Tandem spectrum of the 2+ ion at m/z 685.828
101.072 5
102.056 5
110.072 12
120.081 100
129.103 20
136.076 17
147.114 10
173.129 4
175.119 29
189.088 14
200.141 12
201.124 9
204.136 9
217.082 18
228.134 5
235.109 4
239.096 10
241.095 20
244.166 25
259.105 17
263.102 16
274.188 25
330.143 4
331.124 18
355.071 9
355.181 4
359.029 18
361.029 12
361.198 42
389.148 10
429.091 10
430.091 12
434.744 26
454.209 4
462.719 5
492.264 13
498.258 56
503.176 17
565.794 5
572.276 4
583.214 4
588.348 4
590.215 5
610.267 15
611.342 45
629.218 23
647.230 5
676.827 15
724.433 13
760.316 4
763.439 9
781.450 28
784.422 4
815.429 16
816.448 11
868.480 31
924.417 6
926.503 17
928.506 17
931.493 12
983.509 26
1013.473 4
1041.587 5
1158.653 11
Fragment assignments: 101.072 is Imm-Q, 102.056 is Imm-E, 110.072 is Imm-H, 120.081 is Imm-F, 175.119 is y1, 235.109 is internal FD-CO, 263.102 is internal FD, 361.198 is y2, 434.744 is y7++, 492.264 is y8++, 498.258 is y3, 503.176 is b4, 565.794 is y9++, 590.215 is b5, 611.342 is y4, 629.218 is b6-H2O, 647.230 is b6, 676.827 is p-H2O++, 724.433 is y5, 760.316 is b7, 781.450 is y6, 868.480 is y7, 983.509 is y8
Best hit: (pyro)-QEFDSGLLHWR
ID confidence: very high
Modified residues: cyclisation to pyroglutamate on the N-terminus | Chemical formula: C63H87N17O18 | Monoisotopic mass: 1369.6415 Da | Organism: Homo sapiens | Measured neutral mass: 1369.641 Da | Residues the ladder does not order: Q1-E2

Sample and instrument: Sample organism: Homo sapiens. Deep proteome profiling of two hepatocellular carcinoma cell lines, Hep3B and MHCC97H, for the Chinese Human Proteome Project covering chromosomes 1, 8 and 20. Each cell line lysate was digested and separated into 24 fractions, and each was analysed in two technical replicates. Sample conditions: run type: fraction series; strain: Hep3B; material: cells; health: hepatocellular carcinoma; method: Q Exactive, data-dependent LC-MS/MS; fraction: fraction 8. Fragmentation by HCD.